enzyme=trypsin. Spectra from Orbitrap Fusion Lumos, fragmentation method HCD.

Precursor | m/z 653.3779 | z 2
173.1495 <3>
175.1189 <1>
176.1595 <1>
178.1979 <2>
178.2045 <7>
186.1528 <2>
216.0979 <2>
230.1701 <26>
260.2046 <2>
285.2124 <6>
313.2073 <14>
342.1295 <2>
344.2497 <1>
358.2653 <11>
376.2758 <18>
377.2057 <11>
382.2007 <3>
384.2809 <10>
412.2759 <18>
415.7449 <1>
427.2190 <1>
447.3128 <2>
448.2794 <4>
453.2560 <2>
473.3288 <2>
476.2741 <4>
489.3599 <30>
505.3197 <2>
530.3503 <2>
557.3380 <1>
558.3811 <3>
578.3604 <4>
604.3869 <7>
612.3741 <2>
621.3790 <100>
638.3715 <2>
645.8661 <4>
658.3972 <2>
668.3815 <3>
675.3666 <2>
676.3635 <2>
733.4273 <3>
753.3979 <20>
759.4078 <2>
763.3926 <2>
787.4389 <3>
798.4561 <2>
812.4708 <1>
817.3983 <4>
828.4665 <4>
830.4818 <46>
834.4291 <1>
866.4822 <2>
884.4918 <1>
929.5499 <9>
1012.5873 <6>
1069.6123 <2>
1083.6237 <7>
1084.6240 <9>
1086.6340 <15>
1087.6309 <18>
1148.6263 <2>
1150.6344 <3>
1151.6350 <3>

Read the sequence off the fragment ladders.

The precursor ion (m/z 653.3779, charge 2+) has a neutral mass of 1304.741 Da.

y ladder as read from the C-terminus, with water plus a proton (19.018) as the base:
y1 376.2758: +357.2580 = K(+229.16)
y2 489.3599: +113.0841 = L/I
y3 604.3869: +115.0270 = D
y4 733.4273: +129.0404 = E
y5 830.4818: +97.0545 = P
y6 929.5499: +99.0681 = V
MH+ minus the last y ion: 376.20 = M(+15.99) with the terminal +229.16

Stepping through the b ions from the N-terminus, beginning from a proton (1.007):
b1 377.2057: +376.1984 = M(+15.99) with the terminal +229.16
b2 476.2741: +99.0684 = V
b ion 817.3983: +341.1242 = an unassigned stretch
MH+ minus water minus the last b ion: 470.34 = a gap, perhaps K(+229.16) + L/I

The matching peptide is [TMT6plex]-M[Oxidation]VPEDIK[TMT6plex]; 1304.742 Da is its calculated mass. Telling L from I takes more than these masses.

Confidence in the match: very strong
Fragment annotation:
230.1701	intact tag
342.1295	int(PED)
358.2653	y1-H2O
376.2758	y1
377.2057	b1
412.2759	b2-CH4SO
415.7449	y5 2+
448.2794	a2
476.2741	b2
489.3599	y2
604.3869	y3
621.3790	parent-CH4SO 2+
638.3715	b4-CH4SO
733.4273	y4
753.3979	b5-CH4SO
812.4708	y5-H2O
817.3983	b5
830.4818	y5
866.4822	b6-CH4SO
929.5499	y6